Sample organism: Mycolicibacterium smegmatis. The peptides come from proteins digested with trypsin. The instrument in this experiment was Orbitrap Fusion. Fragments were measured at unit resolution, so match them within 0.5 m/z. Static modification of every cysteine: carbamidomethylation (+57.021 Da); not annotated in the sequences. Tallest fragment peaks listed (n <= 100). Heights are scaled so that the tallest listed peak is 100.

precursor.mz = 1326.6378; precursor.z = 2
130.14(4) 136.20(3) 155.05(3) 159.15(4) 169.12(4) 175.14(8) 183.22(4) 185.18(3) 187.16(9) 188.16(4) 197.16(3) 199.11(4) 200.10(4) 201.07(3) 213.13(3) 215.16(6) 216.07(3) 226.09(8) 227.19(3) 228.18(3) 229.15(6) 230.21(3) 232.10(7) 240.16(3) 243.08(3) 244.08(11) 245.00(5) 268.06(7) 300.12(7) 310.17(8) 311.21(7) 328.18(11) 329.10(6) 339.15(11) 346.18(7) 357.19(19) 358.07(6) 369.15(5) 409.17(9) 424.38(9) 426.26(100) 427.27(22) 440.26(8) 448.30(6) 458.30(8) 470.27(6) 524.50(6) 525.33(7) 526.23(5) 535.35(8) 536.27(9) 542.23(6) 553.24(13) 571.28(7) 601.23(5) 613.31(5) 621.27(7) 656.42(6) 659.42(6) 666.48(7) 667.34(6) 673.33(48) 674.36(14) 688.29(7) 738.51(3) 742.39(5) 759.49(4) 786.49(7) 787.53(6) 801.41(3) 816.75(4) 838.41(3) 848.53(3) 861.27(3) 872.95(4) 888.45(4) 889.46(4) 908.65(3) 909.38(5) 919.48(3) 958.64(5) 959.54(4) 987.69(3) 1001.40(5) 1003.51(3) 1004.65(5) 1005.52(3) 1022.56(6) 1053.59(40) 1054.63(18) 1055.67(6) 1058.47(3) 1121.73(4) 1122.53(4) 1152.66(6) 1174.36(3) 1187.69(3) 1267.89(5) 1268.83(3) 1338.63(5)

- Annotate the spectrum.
    175.14 y1
  226.09 b2-H2O
  244.08 b2
  339.15 b3-H2O
  357.19 b3
  358.07 b3 iso1
  409.17 y4-NH3
  426.26 y4
  427.27 y4 iso1
  470.27 b4
  553.24 b5-H2O
  571.28 b5
  656.42 a6
  666.48 b6-H2O
  688.29 y6
  801.41 y7
  888.45 y8
  1187.69 y11

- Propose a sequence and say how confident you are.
  ENLLTIMGPSDM(ox)FGELSIFDPGPR (prob. 85%); ENLLTIM(ox)GPSDMFGELSIFDPGPR (prob. 15%)
The peaks do not settle the modification site.